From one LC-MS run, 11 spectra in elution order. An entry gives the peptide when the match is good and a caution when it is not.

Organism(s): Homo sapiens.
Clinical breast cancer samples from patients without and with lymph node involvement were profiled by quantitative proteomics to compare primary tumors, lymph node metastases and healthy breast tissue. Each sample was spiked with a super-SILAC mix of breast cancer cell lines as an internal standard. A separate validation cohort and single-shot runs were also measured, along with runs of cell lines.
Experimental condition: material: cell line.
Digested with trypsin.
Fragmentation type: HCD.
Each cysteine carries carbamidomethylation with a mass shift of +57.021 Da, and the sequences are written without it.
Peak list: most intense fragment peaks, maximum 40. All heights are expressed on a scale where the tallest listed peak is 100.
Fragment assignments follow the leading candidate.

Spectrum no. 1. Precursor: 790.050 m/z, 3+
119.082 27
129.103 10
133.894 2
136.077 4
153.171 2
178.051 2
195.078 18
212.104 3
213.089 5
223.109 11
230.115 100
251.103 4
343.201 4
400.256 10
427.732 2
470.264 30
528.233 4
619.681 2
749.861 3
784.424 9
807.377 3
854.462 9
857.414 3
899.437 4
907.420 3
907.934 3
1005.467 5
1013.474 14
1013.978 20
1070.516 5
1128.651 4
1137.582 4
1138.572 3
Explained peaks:
mz,ion
470.264,y4
784.424,y7
899.437,y8
749.861,y15^2
807.377,y16^2
907.420,y18^2
1013.474,y20^2
230.115,b2
343.201,b3
129.103,y1-H2O
212.104,b2-H2O
213.089,b2-NH3
528.233,internal-PDTVN(+0.98)
1013.978,y20^2 isotope
Top candidate: TQIPDTVN(+0.98)GGNSGNLDGEKPPEK
P(correct): 0.85
Not ruled out: -
Matched intensity: 64% | Neutral mass: 2367.128 Da | Order not fixed by the main ion series: T1-Q2, P4-D5, T6-V7, G9-L15, G17-K19, P20-K23

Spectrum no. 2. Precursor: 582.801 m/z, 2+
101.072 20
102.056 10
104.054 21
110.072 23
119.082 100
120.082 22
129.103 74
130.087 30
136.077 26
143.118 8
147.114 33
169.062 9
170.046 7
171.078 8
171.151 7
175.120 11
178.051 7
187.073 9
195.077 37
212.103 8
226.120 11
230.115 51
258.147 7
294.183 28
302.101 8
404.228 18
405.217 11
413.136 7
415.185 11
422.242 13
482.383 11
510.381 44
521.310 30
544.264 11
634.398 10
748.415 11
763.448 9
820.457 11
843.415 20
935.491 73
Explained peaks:
mz,ion
147.114,y1
294.183,y2
422.242,y3
521.310,y4
634.398,y5
820.457,y7
935.491,y8
230.115,b2
129.103,y1-H2O
130.087,y1-NH3
405.217,y3-NH3
212.103,b2-H2O
302.101,internal-N(+0.98)GE
415.185,internal-N(+0.98)GEI
101.072,Imm-Q
102.056,Imm-E
120.082,Imm-F
Top candidate: TQN(+0.98)GEIVQFK
P(correct): 0.99
Not ruled out: -
Matched intensity: 51% | Neutral mass: 1163.587 Da | Order not fixed by the main ion series: T1-Q2, G4-E5

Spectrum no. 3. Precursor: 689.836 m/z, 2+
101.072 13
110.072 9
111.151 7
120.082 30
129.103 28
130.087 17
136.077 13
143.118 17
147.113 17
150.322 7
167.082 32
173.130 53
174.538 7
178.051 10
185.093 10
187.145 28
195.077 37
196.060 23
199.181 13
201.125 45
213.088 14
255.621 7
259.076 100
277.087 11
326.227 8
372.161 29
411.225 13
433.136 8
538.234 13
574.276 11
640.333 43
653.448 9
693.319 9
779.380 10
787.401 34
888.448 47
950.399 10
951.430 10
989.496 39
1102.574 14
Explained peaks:
mz,ion
147.113,y1
411.225,y3
640.333,y6
787.401,y7
888.448,y8
989.496,y9
1102.574,y10
277.087,b2
129.103,y1-H2O
130.087,y1-NH3
213.088,b2-CH4SO
259.076,b2-H2O
372.161,b3-H2O
120.082,Imm-F
136.077,Imm-Y
Top candidate: EM(+15.99)LTTFGTATYK
P(correct): 0.99
Not ruled out: -
Matched intensity: 52% | Neutral mass: 1377.657 Da | Order not fixed by the main ion series: E1-M2, G7-A9, T10-Y11

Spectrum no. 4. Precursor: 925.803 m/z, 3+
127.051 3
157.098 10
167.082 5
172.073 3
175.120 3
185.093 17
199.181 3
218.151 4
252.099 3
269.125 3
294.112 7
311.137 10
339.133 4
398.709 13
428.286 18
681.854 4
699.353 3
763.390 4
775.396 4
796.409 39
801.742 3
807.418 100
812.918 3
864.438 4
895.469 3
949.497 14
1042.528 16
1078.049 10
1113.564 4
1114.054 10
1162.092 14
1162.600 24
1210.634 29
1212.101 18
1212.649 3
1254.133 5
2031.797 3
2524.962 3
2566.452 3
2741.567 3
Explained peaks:
mz,ion
175.120,y1
699.353,y9
796.409,y10
398.709,y10^2
895.469,y11
681.854,y15^2
949.497,y20^2
1042.528,y22^2
1078.049,y23^2
1113.564,y24^2
1162.092,y25^2
1210.634,y26^2
1254.133,y27^2
172.073,b2
269.125,b3
252.099,b3-NH3
339.133,b4-NH3
1162.600,y25^2 isotope
Top candidate: GNPSPPAAGEGQRPPPPLCVPGGGGGAPAR
P(correct): 0.90
Not ruled out: -
Matched intensity: 45% | Neutral mass: 2774.387 Da | Order not fixed by the main ion series: G1-N2, G9-E10, G11-P15, P16-C19, G22-A29

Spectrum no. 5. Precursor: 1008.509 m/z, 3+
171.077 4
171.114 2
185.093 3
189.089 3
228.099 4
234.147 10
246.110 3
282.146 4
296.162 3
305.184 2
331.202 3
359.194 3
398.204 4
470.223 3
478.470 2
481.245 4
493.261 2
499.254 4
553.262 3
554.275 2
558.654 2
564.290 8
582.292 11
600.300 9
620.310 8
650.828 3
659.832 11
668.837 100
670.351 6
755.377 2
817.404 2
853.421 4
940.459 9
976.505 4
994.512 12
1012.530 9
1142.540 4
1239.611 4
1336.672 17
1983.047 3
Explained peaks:
mz,ion
234.147,y2
305.184,y3
493.261,y5
564.290,y6
853.421,y9
940.459,y10
1142.540,y12
1239.611,y13
620.310,y13^2
1336.672,y14
668.837,y14^2
189.089,b2
246.110,b3
359.194,b4
1012.530,b11
659.832,y14-H2O^2
171.077,b2-H2O
228.099,b3-H2O
398.204,b5-H2O
499.254,b6-H2O
600.300,b7-H2O
994.512,b11-H2O
171.114,internal-GL
185.093,internal-PS
282.146,internal-PSP
296.162,internal-PPT
Top candidate: TSGLGTTPSPIPTTSTTSPPTTSTTSASTASK
P(correct): 0.90
Not ruled out: -
Matched intensity: 83% | Neutral mass: 3022.505 Da | Order not fixed by the main ion series: T1-S2, G5-I11, P12-S18, T24-S26, S28-T29, S31-K32

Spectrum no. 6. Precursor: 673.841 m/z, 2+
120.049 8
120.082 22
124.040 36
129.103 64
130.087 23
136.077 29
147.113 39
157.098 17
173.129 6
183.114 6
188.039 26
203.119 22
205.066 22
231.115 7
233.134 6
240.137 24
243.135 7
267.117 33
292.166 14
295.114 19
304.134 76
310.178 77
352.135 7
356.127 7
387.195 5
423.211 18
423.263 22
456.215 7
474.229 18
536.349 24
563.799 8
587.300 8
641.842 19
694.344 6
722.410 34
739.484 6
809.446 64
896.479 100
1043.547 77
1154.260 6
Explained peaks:
mz,ion
147.113,y1
310.178,y2
423.263,y3
536.349,y4
722.410,y6
809.446,y7
896.479,y8
1043.547,y9
157.098,b2
304.134,b3
130.087,y1-NH3
292.166,y2-H2O
240.137,b3-CH4SO
129.103,a2
641.842,parent-CH4SO^2
205.066,internal-GM(+15.99)
243.135,internal-EL
267.117,internal-M(+15.99)F-CO
295.114,internal-M(+15.99)F
352.135,internal-GM(+15.99)F
120.082,Imm-F
136.077,Imm-Y
Top candidate: VGM(+15.99)FSSGELIYK
P(correct): 0.99
Not ruled out: -
Matched intensity: 80% | Neutral mass: 1345.667 Da | Order not fixed by the main ion series: V1-G2, G7-E8

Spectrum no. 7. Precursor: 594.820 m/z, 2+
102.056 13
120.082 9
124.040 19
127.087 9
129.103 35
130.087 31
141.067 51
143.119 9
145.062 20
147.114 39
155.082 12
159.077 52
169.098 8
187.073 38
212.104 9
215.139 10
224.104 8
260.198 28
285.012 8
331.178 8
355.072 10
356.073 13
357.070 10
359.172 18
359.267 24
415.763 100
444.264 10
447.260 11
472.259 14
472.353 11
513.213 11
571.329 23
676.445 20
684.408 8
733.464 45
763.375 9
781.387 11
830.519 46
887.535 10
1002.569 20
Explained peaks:
mz,ion
147.114,y1
260.198,y2
359.267,y3
472.353,y4
676.445,y6
733.464,y7
830.519,y8
415.763,y8^2
887.535,y9
1002.569,y10
187.073,b2
129.103,y1-H2O
130.087,y1-NH3
159.077,a2
127.087,internal-GP-CO
155.082,internal-GP
212.104,internal-GPG
359.172,internal-PGGF
472.259,internal-PGGFI
571.329,internal-PGGFIV
102.056,Imm-E
120.082,Imm-F
Top candidate: GEN(+0.98)GPGGFIVLK
P(correct): 0.99
Not ruled out: -
Matched intensity: 72% | Neutral mass: 1187.625 Da | Order not fixed by the main ion series: G1-E2, G7-F8

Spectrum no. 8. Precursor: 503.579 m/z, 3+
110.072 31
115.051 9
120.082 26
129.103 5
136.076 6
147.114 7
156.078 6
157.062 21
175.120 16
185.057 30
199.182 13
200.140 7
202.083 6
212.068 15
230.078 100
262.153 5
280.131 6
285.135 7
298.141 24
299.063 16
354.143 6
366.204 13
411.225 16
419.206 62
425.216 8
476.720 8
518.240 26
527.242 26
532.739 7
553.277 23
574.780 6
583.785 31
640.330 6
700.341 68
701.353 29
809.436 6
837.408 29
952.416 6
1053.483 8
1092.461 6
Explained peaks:
mz,ion
175.120,y1
262.153,y2
425.216,y3
553.277,y4
700.341,y5
837.408,y6
419.206,y6^2
476.720,y7^2
1053.483,y8
527.242,y8^2
583.785,y9^2
640.330,y10^2
230.078,b2
518.240,y8-H2O^2
574.780,y9-H2O^2
212.068,b2-H2O
202.083,a2
285.135,internal-HF
354.143,internal-TDH
110.072,Imm-H
120.082,Imm-F
136.076,Imm-Y
Top candidate: NN(+0.98)ILTDHFQYSR
P(correct): 0.70
Not ruled out: N(+0.98)NILTDHFQYSR (confidence 0.25)
Neutral mass: 1507.715 Da

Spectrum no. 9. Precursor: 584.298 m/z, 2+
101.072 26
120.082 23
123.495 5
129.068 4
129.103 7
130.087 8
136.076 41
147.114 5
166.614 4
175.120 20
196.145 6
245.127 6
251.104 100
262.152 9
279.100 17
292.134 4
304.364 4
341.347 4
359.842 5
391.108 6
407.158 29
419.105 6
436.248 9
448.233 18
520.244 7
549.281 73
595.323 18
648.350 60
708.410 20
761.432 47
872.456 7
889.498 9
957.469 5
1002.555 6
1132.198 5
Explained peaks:
mz,ion
175.120,y1
262.152,y2
448.233,y3
549.281,y4
648.350,y5
761.432,y6
889.498,y7
279.100,b2
407.158,b3
520.244,b4
245.127,y2-NH3
436.248,y7-H2O^2
251.104,a2
292.134,internal-YQ
101.072,Imm-Q
136.076,Imm-Y
Top candidate: DYQLVTWSR
P(correct): 0.99
Not ruled out: -
Matched intensity: 76% | Neutral mass: 1166.581 Da | Order not fixed by the main ion series: D1-Y2

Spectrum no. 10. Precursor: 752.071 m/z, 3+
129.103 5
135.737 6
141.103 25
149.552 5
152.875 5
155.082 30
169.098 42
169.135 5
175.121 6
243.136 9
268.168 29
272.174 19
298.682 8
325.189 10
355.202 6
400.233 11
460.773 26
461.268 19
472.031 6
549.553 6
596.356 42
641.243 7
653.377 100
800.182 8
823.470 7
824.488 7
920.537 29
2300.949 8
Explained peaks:
mz,ion
175.121,y1
272.174,y2
400.233,y3
596.356,y5
298.682,y5^2
653.377,y6
920.537,y9
460.773,y9^2
169.098,b2-H2O
155.082,internal-PG
243.136,internal-LE
268.168,internal-PGL
325.189,internal-PNL
355.202,internal-SPGL
Top candidate: VSPGLPSPNLEN(+0.98)GAPAVGPVQPR
P(correct): 0.75
Not ruled out: VSPGLPSPN(+0.98)LENGAPAVGPVQPR (confidence 0.15)
Neutral mass: 2253.191 Da

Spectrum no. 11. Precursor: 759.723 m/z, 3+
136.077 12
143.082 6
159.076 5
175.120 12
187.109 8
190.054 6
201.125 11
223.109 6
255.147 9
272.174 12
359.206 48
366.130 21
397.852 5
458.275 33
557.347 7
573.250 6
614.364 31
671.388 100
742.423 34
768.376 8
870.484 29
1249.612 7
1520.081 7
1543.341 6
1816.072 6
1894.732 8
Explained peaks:
mz,ion
175.120,y1
272.174,y2
359.206,y3
458.275,y4
557.347,y5
614.364,y6
671.388,y7
742.423,y8
870.484,y10
1249.612,b11
255.147,y2-NH3
768.376,b7-NH3
201.125,a2
143.082,internal-AA
159.076,internal-SA
187.109,internal-VS
366.130,internal-SYD
136.077,Imm-Y
Top candidate: VEDNTLISYDVSAGAAGGVVSPR
P(correct): 0.90
Not ruled out: -
Matched intensity: 89% | Neutral mass: 2276.147 Da | Order not fixed by the main ion series: V1-V11, S12-A13, G14-A15